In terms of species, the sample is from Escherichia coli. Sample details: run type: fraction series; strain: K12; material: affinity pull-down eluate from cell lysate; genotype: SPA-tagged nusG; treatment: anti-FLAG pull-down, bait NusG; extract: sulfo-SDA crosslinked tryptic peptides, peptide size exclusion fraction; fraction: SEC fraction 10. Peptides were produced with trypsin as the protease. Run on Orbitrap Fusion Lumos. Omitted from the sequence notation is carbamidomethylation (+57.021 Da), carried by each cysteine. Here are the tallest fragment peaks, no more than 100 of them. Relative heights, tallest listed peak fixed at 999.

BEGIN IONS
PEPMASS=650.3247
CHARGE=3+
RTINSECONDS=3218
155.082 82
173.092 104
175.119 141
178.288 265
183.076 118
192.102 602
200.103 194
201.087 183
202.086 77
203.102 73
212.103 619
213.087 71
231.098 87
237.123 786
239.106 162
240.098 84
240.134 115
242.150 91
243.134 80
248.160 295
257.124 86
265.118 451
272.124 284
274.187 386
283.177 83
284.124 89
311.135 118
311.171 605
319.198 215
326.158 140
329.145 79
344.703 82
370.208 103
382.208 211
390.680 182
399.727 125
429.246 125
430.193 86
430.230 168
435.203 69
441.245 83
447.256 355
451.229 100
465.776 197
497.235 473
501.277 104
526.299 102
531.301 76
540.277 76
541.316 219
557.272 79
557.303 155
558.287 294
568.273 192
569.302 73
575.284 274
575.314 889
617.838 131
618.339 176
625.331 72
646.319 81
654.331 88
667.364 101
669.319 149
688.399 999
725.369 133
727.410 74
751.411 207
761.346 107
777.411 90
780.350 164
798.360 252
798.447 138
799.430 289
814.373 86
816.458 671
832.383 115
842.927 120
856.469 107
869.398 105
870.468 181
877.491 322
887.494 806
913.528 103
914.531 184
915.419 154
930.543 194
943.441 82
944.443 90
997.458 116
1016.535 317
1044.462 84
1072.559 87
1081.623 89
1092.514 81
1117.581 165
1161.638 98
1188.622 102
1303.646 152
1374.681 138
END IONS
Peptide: YTPNVADATEAQIQQATK
Confidence in the match: 99%
PTMs: none
Elemental formula: C83H133N23O31
Calculated monoisotopic mass: 1947.9538 Da
Error: -0.8 ppm
Intensity explained: 64%
Backbone bonds with an ion: 13 of 17
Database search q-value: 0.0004
Protein match: Cytochrome bd-I ubiquinol oxidase subunit 1 (cydA, P0ABJ9)
Precursor neutral mass: 1947.952 Da
Stretches of unproven order: Y1-T2, P3-V5, T17-K18
Assignments:
mz,ion
155.082,internal-AT-H2O
173.092,internal-AT
183.076,internal-EA-H2O
200.103,internal-AQ
201.087,internal-EA
203.102,internal-TE-CO
212.103,internal-PN
213.087,internal-TE-H2O
231.098,internal-TE
237.123,a2+
242.150,internal-QI
248.160,y2+
257.124,internal-QQ
265.118,b2+
311.135,internal-EAQ-H2O
311.171,internal-PNV
319.198,y3+
329.145,internal-EAQ
344.703,y6++
370.208,internal-QIQ
382.208,internal-PNVA
399.727,y7-H2O++
429.246,y4-H2O+
430.193,internal-TEAQ
430.230,y4-NH3+
441.245,internal-AQIQ
447.256,y4+
497.235,internal-PNVAD
557.272,b5-H2O+
557.303,y5-H2O+
558.287,y5-NH3+
568.273,internal-PNVADA
575.284,b5+
575.314,y5+
646.319,b6+
688.399,y6+
761.346,b7+
798.447,y7-H2O+
799.430,y7-NH3+
814.373,b8-H2O+
816.458,y7+
832.383,b8+
842.927,y16++
870.468,y8-NH3+
887.494,y8+
915.419,b9-H2O+
1016.535,y9+
1044.462,b10-H2O+
1117.581,y10+
1188.622,y11+
1303.646,y12+
1374.681,y13+